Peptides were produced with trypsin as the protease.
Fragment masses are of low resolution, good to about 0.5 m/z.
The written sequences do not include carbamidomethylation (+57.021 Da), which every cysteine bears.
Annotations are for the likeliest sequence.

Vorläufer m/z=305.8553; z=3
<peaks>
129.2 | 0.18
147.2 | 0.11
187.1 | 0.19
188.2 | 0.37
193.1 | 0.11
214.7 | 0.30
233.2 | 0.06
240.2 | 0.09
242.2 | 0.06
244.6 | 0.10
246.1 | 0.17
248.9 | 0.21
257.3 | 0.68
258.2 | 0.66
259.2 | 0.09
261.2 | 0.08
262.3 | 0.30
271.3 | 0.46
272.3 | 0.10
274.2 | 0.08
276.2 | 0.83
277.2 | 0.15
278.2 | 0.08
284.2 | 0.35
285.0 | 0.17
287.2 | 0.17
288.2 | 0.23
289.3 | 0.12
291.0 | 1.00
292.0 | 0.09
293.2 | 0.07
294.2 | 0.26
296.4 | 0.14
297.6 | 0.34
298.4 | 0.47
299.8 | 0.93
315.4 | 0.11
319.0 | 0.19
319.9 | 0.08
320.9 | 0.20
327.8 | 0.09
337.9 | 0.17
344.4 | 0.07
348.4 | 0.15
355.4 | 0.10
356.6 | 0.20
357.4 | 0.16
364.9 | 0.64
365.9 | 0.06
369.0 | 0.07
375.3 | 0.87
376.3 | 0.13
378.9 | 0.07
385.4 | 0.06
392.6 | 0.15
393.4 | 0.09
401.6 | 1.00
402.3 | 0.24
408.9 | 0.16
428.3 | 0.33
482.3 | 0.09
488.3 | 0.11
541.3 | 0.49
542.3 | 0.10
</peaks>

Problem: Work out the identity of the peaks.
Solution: [(129.2, "y1-18"), (147.2, "y1"), (214.7, "b4^2"), (242.2, "b2"), (271.3, "b5^2"), (276.2, "y2"), (320.9, "b6^2"), (337.9, "y6^2"), (375.3, "y3"), (376.3, "y3 iso1"), (385.4, "b7^2"), (401.6, "y7^2"), (428.3, "b4"), (488.3, "y4"), (541.3, "b5"), (542.3, "b5 iso1")]

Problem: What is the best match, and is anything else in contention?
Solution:
#1 LKADLVEK [99%]

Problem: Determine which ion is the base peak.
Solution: m/z 401.6 is assigned as y7^2, that is, the last 7 residues (KADLVEK), charge 2+.

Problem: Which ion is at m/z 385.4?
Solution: m/z 385.4: b7^2, the first 7 residues (LKADLVE), charge 2+.

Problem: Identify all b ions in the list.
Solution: b2, b4, b5, b6 and b7.